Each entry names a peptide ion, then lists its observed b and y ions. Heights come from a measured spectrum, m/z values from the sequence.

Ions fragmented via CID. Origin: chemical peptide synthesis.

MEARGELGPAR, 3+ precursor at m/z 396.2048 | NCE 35
172.108 : 3 y3++ / 175.119 : 2 y1+ / 200.619 : 3 y4++ / 246.156 : 2 y2+ / 257.161 : 3 y5++ / 261.090 : 12 b2+
273.129 : 1 b5++ / 321.682 : 1 y6++ / 332.127 : 1 b3+ / 337.650 : 5 b6++ / 343.209 : 10 y3+ / 350.193 : 1 y7++
400.230 : 2 y4+ / 422.703 : 5 b8++ / 428.243 : 2 y8++ / 463.762 : 100 y9++ / 471.229 : 1 b9++ / 488.229 : 1 b4+
506.748 : 1 b10++ / 513.314 : 4 y5+ / 528.283 : 66 y10++ / 545.250 : 1 b5+ / 642.357 : 1 y6+ / 674.293 : 3 b6+
699.378 : 1 y7+ / 787.377 : 1 b7+ / 844.398 : 1 b8+

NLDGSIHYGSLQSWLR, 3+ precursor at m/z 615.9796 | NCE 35
175.119 : 1 y1+ / 228.134 : 34 b2+ / 281.161 : 1 y4++ / 288.203 : 4 y2+ / 343.161 : 6 b3+ / 345.190 : 4 y5++
369.182 : 2 b7++ / 400.183 : 1 b4+ / 401.732 : 3 y6++ / 445.248 : 1 y7++ / 450.714 : 2 b8++ / 473.759 : 1 y8++
474.282 : 9 y3+ / 479.225 : 3 b9++ / 487.215 : 3 b5+ / 522.741 : 2 b10++ / 555.291 : 6 y9++ / 561.314 : 32 y4+
579.283 : 13 b11++ / 600.299 : 2 b6+ / 623.820 : 8 y10++ / 643.312 : 17 b12++ / 680.362 : 12 y11++ / 686.828 : 4 b13++
689.373 : 23 y5+ / 723.878 : 10 y12++ / 737.358 : 3 b7+ / 752.389 : 100 y13++ / 779.868 : 3 b14++ / 802.457 : 22 y6+
836.410 : 10 b15++ / 866.444 : 13 y15++ / 889.489 : 3 y7+ / 900.421 : 1 b8+ / 946.510 : 4 y8+ / 957.442 : 1 b9+
1044.474 : 3 b10+ / 1109.574 : 2 y9+ / 1157.559 : 1 b11+ / 1246.633 : 1 y10+ / 1285.617 : 1 b12+ / 1372.649 : 1 b13+
1446.749 : 1 y12+

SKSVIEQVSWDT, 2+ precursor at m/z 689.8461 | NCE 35
216.134 : 3 b2+ / 235.092 : 9 y2+ / 303.166 : 1 b3+ / 402.235 : 9 b4+ / 421.172 : 8 y3+ / 436.248 : 1 b8++
479.764 : 1 b9++ / 508.204 : 27 y4+ / 515.319 : 47 b5+ / 572.803 : 5 b10++ / 607.272 : 15 y5+ / 630.317 : 100 b11++
644.361 : 28 b6+ / 646.330 : 1 y11++ / 735.331 : 20 y6+ / 772.420 : 20 b7+ / 864.373 : 41 y7+ / 871.488 : 88 b8+
958.520 : 25 b9+ / 977.457 : 11 y8+ / 1076.526 : 2 y9+ / 1144.600 : 33 b10+ / 1163.558 : 7 y10+ / 1259.627 : 3 b11+

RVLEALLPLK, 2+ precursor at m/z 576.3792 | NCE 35
256.177 : 1 b2+ / 260.197 : 4 y2+ / 285.174 : 1 b5++ / 292.213 : 1 y5++ / 327.731 : 1 y6++ / 341.716 : 1 b6++
357.250 : 49 y3+ / 369.261 : 1 b3+ / 392.252 : 1 y7++ / 398.258 : 3 b7++ / 446.784 : 2 b8++ / 470.334 : 6 y4+
498.303 : 6 b4+ / 498.329 : 6 y9++ / 503.326 : 1 b9++ / 569.341 : 3 b5+ / 583.418 : 1 y5+ / 654.455 : 6 y6+
682.425 : 19 b6+ / 783.497 : 1 y7+ / 795.509 : 100 b7+ / 892.561 : 1 b8+ / 896.582 : 1 y8+ / 995.650 : 2 y9+
1005.646 : 18 b9+

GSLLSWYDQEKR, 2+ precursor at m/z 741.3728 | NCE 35
258.145 : 6 b3+ / 303.214 : 20 y2+ / 371.229 : 4 b4+ / 419.706 : 1 y6++ / 432.257 : 4 y3+ / 458.261 : 7 b5+
512.746 : 5 y7++ / 556.262 : 33 y8++ / 560.315 : 42 y4+ / 612.804 : 22 y9++ / 644.340 : 4 b6+ / 654.317 : 1 b11++
669.346 : 18 y10++ / 675.342 : 37 y5+ / 712.862 : 8 y11++ / 807.404 : 2 b7+ / 838.405 : 87 y6+ / 922.430 : 11 b8+
1024.485 : 69 y7+ / 1050.489 : 2 b9+ / 1111.517 : 100 y8+ / 1179.532 : 11 b10+ / 1224.601 : 11 y9+ / 1307.627 : 5 b11+
1337.685 : 1 y10+

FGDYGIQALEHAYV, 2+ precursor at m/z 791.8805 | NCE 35
281.150 : 5 y2+ / 320.124 : 7 b3+ / 352.187 : 1 y3+ / 401.708 : 1 y7++ / 483.187 : 4 b4+ / 489.246 : 5 y4+
522.280 : 3 y9++ / 540.209 : 4 b5+ / 616.291 : 7 b11++ / 618.288 : 9 y5+ / 632.322 : 3 y11++ / 651.809 : 55 b12++
653.293 : 16 b6+ / 731.372 : 13 y6+ / 733.341 : 100 b13++ / 781.352 : 5 b7+ / 802.409 : 11 y7+ / 852.389 : 9 b8+
930.468 : 21 y8+ / 965.473 : 8 b9+ / 1043.552 : 6 y9+ / 1094.515 : 6 b10+ / 1100.573 : 17 y10+ / 1231.574 : 5 b11+
1263.637 : 4 y11+ / 1302.611 : 23 b12+ / 1378.664 : 1 y12+ / 1435.685 : 1 y13+ / 1465.675 : 1 b13+

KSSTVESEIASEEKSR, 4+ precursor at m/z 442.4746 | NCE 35
152.087 : 1 b3++ / 175.119 : 3 y1+ / 195.627 : 1 y3++ / 216.134 : 2 b2+ / 252.145 : 14 b5++ / 260.148 : 9 y4++
262.151 : 2 y2+ / 269.472 : 1 y7+++ / 303.166 : 4 b3+ / 307.166 : 11 y8+++ / 316.666 : 20 b6++ / 324.669 : 2 y5++
350.180 : 5 y9+++ / 360.182 : 9 b7++ / 368.185 : 15 y6++ / 379.191 : 51 y10+++ / 390.246 : 3 y3+ / 404.214 : 100 b4+
422.205 : 48 y11+++ / 424.703 : 43 b8++ / 455.228 : 5 y12+++ / 460.246 : 63 y8++ / 481.245 : 11 b9++ / 488.911 : 1 y13+++
502.582 : 2 b14+++ / 503.282 : 35 b5+ / 516.764 : 4 b10++ / 519.289 : 2 y4+ / 524.767 : 13 y9++ / 531.593 : 3 b15+++
560.280 : 3 b11++ / 568.283 : 96 y10++ / 624.801 : 32 b12++ / 632.804 : 65 y11++ / 648.331 : 1 y5+ / 682.339 : 1 y12++
689.323 : 1 b13++ / 719.357 : 3 b7+ / 735.363 : 1 y6+ / 753.370 : 1 b14++ / 776.378 : 1 y14++ / 796.886 : 1 b15++
806.400 : 1 y7+ / 848.400 : 5 b8+ / 961.484 : 1 b9+ / 1048.527 : 1 y9+

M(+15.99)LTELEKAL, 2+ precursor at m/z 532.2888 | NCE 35
203.139 : 7 y2+ / 261.127 : 18 b2+ / 287.184 : 2 y5++ / 331.234 : 20 y3+ / 362.174 : 7 b3+ / 402.229 : 6 y7++
431.223 : 32 b7++ / 458.771 : 7 y8++ / 460.277 : 12 y4+ / 466.742 : 100 b8++ / 491.217 : 19 b4+ / 573.361 : 11 y5+
604.301 : 7 b5+ / 702.403 : 14 y6+ / 733.344 : 22 b6+ / 803.451 : 37 y7+ / 861.439 : 15 b7+ / 916.535 : 4 y8+
932.476 : 15 b8+

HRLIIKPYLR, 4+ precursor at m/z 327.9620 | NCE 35
147.587 : 12 b2++ / 174.117 : 1 b4+++ / 175.119 : 14 y1+ / 204.129 : 10 b3++ / 226.137 : 1 y3++ / 226.143 : 1 y5+++
254.510 : 2 b6+++ / 260.671 : 24 b4++ / 263.838 : 1 y6+++ / 274.663 : 100 y4++ / 286.861 : 27 b7+++ / 288.203 : 69 y2+
294.167 : 11 b2+ / 317.213 : 27 b5++ / 338.711 : 6 y5++ / 341.215 : 3 b8+++ / 378.910 : 3 b9+++ / 381.261 : 24 b6++
391.261 : 18 y9+++ / 395.253 : 10 y6++ / 407.251 : 7 b3+ / 429.787 : 2 b7++ / 451.266 : 62 y3+ / 508.337 : 7 y8++
511.319 : 1 b8++ / 520.335 : 23 b4+ / 548.319 : 45 y4+ / 567.861 : 1 b9++ / 633.419 : 31 b5+ / 676.414 : 1 y5+
789.498 : 1 y6+ / 1021.631 : 1 b8+

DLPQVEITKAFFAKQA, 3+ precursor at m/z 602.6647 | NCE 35
218.114 : 1 y2+ / 229.118 : 9 b2+ / 282.661 : 1 y5++ / 326.171 : 1 b3+ / 346.208 : 1 y3+ / 356.195 : 3 y6++
391.713 : 1 y7++ / 417.246 : 4 y4+ / 454.230 : 1 b4+ / 455.761 : 2 y8++ / 506.285 : 1 y9++ / 512.787 : 3 b9++
548.306 : 5 b10++ / 553.298 : 3 b5+ / 562.827 : 2 y10++ / 564.314 : 14 y5+ / 621.840 : 7 b11++ / 627.348 : 6 y11++
676.882 : 5 y12++ / 682.341 : 2 b6+ / 695.374 : 5 b12++ / 711.382 : 5 y6+ / 730.893 : 5 b13++ / 740.912 : 5 y13++
782.420 : 4 y7+ / 789.438 : 100 y14++ / 794.940 : 6 b14++ / 795.425 : 6 b7+ / 858.970 : 12 b15++ / 896.472 : 1 b8+
910.515 : 1 y8+ / 1011.562 : 1 y9+ / 1024.567 : 1 b9+ / 1095.604 : 2 b10+ / 1242.673 : 1 b11+ / 1460.778 : 1 b13+

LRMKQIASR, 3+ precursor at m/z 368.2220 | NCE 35
131.579 : 1 y2++ / 167.098 : 1 y3++ / 175.119 : 19 y1+ / 201.120 : 2 b3++ / 223.640 : 4 y4++ / 262.151 : 26 y2+
265.168 : 10 b4++ / 270.192 : 15 b2+ / 287.669 : 9 y5++ / 329.197 : 44 b5++ / 333.188 : 100 y3+ / 385.739 : 25 b6++
401.233 : 13 b3+ / 417.237 : 7 y7++ / 421.257 : 5 b7++ / 446.272 : 83 y4+ / 495.287 : 8 y8++ / 529.328 : 73 b4+
574.331 : 10 y5+ / 657.386 : 6 b5+ / 702.426 : 1 y6+ / 770.471 : 1 b6+

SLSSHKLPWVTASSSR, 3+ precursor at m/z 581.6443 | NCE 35
175.095 : 2 y3++ / 175.119 : 2 y1+ / 201.123 : 7 b2+ / 254.130 : 1 y5++ / 262.151 : 1 y2+ / 288.155 : 2 b3+
304.654 : 2 y6++ / 349.183 : 7 y3+ / 354.188 : 1 y7++ / 375.187 : 1 b4+ / 377.216 : 2 b7++ / 425.743 : 4 b8++
436.215 : 34 y4+ / 447.227 : 1 y8++ / 495.754 : 46 y9++ / 507.252 : 36 y5+ / 512.246 : 12 b5+ / 518.782 : 31 b9++
552.296 : 11 y10++ / 568.317 : 100 b10++ / 608.300 : 99 y6+ / 616.343 : 9 y11++ / 618.840 : 21 b11++ / 640.341 : 8 b6+
654.359 : 18 b12++ / 684.873 : 15 y12++ / 697.875 : 4 b13++ / 707.368 : 30 y7+ / 728.389 : 15 y13++ / 741.391 : 1 b14++
753.425 : 26 b7+ / 771.905 : 71 y14++ / 828.447 : 1 y15++ / 850.478 : 1 b8+ / 893.448 : 6 y8+ / 990.500 : 9 y9+
1036.557 : 4 b9+ / 1103.584 : 2 y10+ / 1135.626 : 3 b10+ / 1231.679 : 1 y11+

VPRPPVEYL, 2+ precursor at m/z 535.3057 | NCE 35
197.128 : 1 b2+ / 274.171 : 1 b5++ / 295.165 : 40 y2+ / 323.705 : 1 b6++ / 353.230 : 8 b3+ / 388.227 : 13 b7++
424.208 : 3 y3+ / 437.245 : 1 y7++ / 450.282 : 1 b4+ / 469.758 : 100 b8++ / 485.771 : 25 y8++ / 523.276 : 1 y4+
547.335 : 2 b5+ / 620.329 : 1 y5+ / 646.404 : 23 b6+ / 717.382 : 11 y6+ / 775.446 : 85 b7+ / 873.483 : 4 y7+
938.509 : 20 b8+ / 970.536 : 3 y8+

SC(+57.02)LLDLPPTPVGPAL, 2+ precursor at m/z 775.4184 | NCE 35
248.070 : 3 b2+ / 300.192 : 1 y3+ / 357.213 : 3 y4+ / 361.154 : 8 b3+ / 456.282 : 2 y5+ / 474.238 : 8 b4+
553.334 : 2 y6+ / 589.265 : 19 b5+ / 654.382 : 8 y7+ / 702.349 : 93 b6+ / 751.435 : 2 y8+ / 799.402 : 2 b7+
848.488 : 100 y9+ / 896.455 : 1 b8+ / 961.572 : 11 y10+ / 997.502 : 1 b9+ / 1076.599 : 13 y11+ / 1094.555 : 1 b10+
1189.683 : 7 y12+ / 1193.623 : 2 b11+ / 1250.645 : 1 b12+ / 1302.767 : 3 y13+ / 1347.698 : 1 b13+ / 1418.735 : 1 b14+